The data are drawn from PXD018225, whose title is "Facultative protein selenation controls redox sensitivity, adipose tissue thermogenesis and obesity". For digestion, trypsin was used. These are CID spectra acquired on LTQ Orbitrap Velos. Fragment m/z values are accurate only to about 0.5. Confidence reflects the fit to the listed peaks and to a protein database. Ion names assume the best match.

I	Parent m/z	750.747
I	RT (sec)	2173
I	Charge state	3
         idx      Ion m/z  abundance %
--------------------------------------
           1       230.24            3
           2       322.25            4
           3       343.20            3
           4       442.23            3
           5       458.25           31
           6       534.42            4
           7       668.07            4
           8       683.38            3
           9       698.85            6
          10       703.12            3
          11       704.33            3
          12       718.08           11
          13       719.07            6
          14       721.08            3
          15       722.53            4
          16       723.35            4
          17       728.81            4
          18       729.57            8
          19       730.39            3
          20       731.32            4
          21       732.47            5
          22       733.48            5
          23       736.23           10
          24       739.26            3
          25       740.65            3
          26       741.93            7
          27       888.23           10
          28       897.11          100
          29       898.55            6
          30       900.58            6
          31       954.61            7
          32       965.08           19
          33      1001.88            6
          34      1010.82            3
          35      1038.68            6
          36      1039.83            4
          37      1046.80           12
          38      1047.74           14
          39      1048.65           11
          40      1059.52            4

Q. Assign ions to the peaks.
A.
322.25: y2
897.11: y13 2+
954.61: y14 2+
343.20: b1
458.25: b2
683.38: b4
898.55: b6
900.58: b12 2+
965.08: b13 2+
1038.68: b14 2+
888.23: y13-H2O 2+

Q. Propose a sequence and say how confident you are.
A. [TMT6plex]-LDPQTNSSQIK[TMT6plex]EEFR 99%

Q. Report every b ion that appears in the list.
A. b1, b2, b4, b6, b12, b13 and b14.

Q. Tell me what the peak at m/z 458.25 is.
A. m/z 458.25 is labelled b2, which refers to the first 2 residues (LD), charge 1+.